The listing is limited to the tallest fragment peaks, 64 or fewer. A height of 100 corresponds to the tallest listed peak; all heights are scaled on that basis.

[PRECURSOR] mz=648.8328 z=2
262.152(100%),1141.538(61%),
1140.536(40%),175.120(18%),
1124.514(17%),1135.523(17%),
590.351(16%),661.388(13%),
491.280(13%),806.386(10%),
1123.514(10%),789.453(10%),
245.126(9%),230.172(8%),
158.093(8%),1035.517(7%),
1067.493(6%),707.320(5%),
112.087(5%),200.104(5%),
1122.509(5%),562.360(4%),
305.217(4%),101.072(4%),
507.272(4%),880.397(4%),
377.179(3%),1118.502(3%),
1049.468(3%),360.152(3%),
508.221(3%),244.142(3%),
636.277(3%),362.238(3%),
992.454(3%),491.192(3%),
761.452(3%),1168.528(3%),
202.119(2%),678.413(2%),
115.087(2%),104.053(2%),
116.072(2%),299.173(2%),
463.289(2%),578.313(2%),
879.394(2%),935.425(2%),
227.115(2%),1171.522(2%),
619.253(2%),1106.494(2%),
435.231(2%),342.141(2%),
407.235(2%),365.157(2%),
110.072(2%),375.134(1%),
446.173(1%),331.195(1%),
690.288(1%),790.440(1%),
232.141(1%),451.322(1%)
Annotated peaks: immonium Q 101.07 | immonium M 104.05 | immonium R-NH3 112.09 | y1-NH3 158.09 | y1 175.12 | int AQ 200.10 | y2-H2O 244.14 | y2-NH3 245.13 | y2 262.15 | int VAQ 299.17 | cleaved tag 305.22 | y3-NH3 360.15 | b1 362.24 | int QMD 375.13 | y3 377.18 | int AQMD 446.17 | a2 463.29 | y4-NH3 491.19 | b2 491.28 | y4 508.22 | a3 562.36 | b3 590.35 | y5-NH3 619.25 | y5 636.28 | b4 661.39 | y6-NH3 690.29 | y6 707.32 | a5 761.45 | b5 789.45 | y7 806.39 | y8 935.43 | b7 1035.52
Plausible peptides:
1. (tmtpro)-GEVAQMDSR (confidence 99%)
Modified residues: a TMTpro tag on the N-terminus
Molecular formula: C46[13C]7H90N14[15N]2O19S
Calculated monoisotopic mass: 1295.6464 Da
Precursor error: +3.6 ppm
Matched intensity: 55%
Protein: Consortin (Cnst, Q8CBC4)
Residues: 171-179
Protein's organism: Mus musculus
Measured neutral mass: 1295.651 Da

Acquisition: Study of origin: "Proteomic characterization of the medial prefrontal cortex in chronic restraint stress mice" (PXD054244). This sample is of Mus musculus origin. Recorded for this sample: material: medial prefrontal cortex. Proteins were cut into peptides with trypsin. The mass spectrometer was Orbitrap Fusion Lumos.